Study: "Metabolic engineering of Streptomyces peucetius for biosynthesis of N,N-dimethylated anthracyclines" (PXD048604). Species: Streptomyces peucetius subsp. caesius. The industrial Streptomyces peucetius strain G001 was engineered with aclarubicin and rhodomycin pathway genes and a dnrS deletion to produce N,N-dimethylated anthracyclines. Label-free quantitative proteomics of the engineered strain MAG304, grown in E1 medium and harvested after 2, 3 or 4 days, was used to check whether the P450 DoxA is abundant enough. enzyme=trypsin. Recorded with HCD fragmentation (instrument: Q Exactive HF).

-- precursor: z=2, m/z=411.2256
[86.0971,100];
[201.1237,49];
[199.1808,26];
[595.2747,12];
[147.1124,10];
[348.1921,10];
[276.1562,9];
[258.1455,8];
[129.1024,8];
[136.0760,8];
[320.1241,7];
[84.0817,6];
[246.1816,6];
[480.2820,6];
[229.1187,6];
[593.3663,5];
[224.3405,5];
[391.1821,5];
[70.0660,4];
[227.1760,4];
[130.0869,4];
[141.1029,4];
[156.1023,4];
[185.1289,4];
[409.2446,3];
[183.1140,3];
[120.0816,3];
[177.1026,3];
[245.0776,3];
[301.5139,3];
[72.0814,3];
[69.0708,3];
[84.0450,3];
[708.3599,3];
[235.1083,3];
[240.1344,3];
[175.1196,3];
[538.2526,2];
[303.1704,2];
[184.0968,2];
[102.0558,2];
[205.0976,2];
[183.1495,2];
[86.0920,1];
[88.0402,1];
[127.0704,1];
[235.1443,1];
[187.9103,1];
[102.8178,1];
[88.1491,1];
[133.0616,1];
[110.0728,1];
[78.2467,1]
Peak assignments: [(86.0971, "immonium L/I"), (199.1808, "a2"), (595.2747, "y5"), (147.1124, "y1"), (276.1562, "y2"), (258.1455, "y2-H2O"), (129.1024, "y1-H2O"), (320.1241, "internal GFD"), (84.0817, "immonium K-NH3"), (391.1821, "y3"), (227.1760, "b2"), (130.0869, "y1-NH3"), (120.0816, "immonium F"), (177.1026, "internal GF-CO"), (245.0776, "internal DE"), (84.0450, "immonium E-H2O"), (708.3599, "y6"), (538.2526, "y4"), (102.0558, "immonium E"), (205.0976, "internal GF"), (88.0402, "immonium D")]
Peptide matches:
- ILGFDEK - 0.99
Calculated monoisotopic mass: 820.4331 Da | Precursor mass error: +4.4 ppm | Share of listed intensity explained: 60% | Bonds covered: 6 of 6 | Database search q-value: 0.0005 | Measured neutral mass: 820.437 Da